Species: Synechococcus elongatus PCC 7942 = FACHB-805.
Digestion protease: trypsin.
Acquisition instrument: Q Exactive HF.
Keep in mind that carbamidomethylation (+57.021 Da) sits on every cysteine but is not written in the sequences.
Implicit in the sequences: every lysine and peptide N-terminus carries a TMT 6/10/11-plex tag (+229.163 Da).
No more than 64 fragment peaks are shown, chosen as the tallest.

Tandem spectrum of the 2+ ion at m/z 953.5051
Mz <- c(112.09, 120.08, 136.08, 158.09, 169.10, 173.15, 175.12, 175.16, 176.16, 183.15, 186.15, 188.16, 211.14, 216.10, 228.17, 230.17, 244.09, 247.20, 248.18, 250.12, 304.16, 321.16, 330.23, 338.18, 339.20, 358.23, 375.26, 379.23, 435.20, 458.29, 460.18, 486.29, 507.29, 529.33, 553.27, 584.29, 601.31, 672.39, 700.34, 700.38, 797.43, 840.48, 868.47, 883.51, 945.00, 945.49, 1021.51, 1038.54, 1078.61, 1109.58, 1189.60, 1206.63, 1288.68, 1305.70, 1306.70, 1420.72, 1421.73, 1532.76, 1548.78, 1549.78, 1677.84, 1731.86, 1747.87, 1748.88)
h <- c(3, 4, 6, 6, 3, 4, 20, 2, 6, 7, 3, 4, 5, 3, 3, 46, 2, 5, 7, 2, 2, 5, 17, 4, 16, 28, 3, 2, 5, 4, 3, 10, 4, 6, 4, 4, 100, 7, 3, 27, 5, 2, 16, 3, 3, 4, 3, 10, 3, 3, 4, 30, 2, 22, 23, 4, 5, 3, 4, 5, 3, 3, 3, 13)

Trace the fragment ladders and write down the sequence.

From precursor m/z 953.5051 and charge 2+, the neutral mass comes to 1904.996 Da.

y series, read from the C-terminus, starting from water plus a proton (19.018):
y1 175.12: +156.10 = R
y2 338.18: +163.06 = Y
y4 553.27: +215.09 = a mass that would fit N + T, or Q + S
y5 700.34: +147.07 = F
y 1038.54: +338.20 = a gap of unknown composition
y 1109.58: +71.04 = A
y 1206.63: +97.05 = P
y 1305.70: +99.07 = V
y 1420.72: +115.02 = D
y 1548.78: +128.06 = Q
Subtracting the last y ion from MH+: 357.22 = Q with the terminal +229.16

b series | from N-terminus | start H+ (1.007):
b1 358.23: +357.22 = Q with the terminal +229.16
b2 486.29: +128.06 = Q
b3 601.31: +115.02 = D
b4 700.38: +99.07 = V
b5 797.43: +97.05 = P
b6 868.47: +71.04 = A
b8 1078.61: +210.14 = a mass that would fit L/I + P

Joining the ladders at b 1078.61 and y 700.34: 128.06 = Q

The steps fix QQDVPA[210.14]QF[215.09]YR, where a mass stands for residues that they leave open.

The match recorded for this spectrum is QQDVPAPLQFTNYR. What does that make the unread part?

210.14 Da is PL, whose residues add up to 210.137.
215.09 Da is TN, whose residues add up to 215.091.
The whole peptide comes to 1904.995 Da, against 1904.996 measured.

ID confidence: confident
Labelled peaks: 112.09 is imm. R-NH3, 120.08 is imm. F, 136.08 is imm. Y, 158.09 is y1-NH3, 169.10 is int(PA), 175.12 is y1, 183.15 is int(PL-CO), 211.14 is int(PL), 216.10 is int(TN), 230.17 is intact tag, 244.09 is int(QD), 321.16 is y2-NH3, 330.23 is a1, 338.18 is y2, 339.20 is int(PLQ), 358.23 is b1, 379.23 is int(PAPL), 435.20 is y3-NH3, 458.29 is a2, 486.29 is b2, 507.29 is int(PAPLQ), 553.27 is y4, 584.29 is b3-NH3, 601.31 is b3, 672.39 is a4, 700.34 is y5, 700.38 is b4, 797.43 is b5, 840.48 is a6, 868.47 is b6, 945.00 is precursor-NH3 2+, 945.49 is precursor-NH3 2+ 13C, 1021.51 is y8-NH3, 1038.54 is y8, 1078.61 is b8, 1109.58 is y9, 1189.60 is y10-NH3, 1206.63 is y10, 1288.68 is y11-NH3, 1305.70 is y11, 1306.70 is y11 13C, 1420.72 is y12, 1421.73 is y12 13C, 1548.78 is y13, 1549.78 is y13 13C